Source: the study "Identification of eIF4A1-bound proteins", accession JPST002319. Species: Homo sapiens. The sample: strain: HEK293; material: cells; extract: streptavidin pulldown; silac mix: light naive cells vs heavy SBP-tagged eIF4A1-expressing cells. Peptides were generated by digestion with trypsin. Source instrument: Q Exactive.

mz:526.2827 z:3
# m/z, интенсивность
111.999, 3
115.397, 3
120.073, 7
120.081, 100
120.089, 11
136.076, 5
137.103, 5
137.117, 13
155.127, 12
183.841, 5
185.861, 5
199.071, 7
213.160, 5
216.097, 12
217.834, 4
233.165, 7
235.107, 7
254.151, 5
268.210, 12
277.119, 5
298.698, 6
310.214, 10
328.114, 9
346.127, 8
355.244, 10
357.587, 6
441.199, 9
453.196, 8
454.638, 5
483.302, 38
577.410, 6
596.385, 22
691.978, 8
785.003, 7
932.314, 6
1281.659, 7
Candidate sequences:
#1 ESEIIDFFLGASLK[Label:13C(6)15N(2)] - strong
Molecular formula: C67[13C]6H113N13[15N]2O23
Theoretical neutral mass: 1575.8276 Da
Precursor error: -0.8 ppm
Bonds covered: 6 of 13
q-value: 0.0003
From protein: Small ribosomal subunit protein uS5 (RPS2, P15880)
Residues: 90-103
Protein's organism: Homo sapiens
Precursor neutral mass: 1575.826 Da
Peak assignments: imm F 120.081, y1-H2O 137.117, y1 155.127, b2-H2O 199.071, int GAS 216.097, y2 268.210, y6 2+ 298.698, b3-H2O 328.114, b3 346.127, y3 355.244, b4-H2O 441.199, y5 483.302, y6 596.385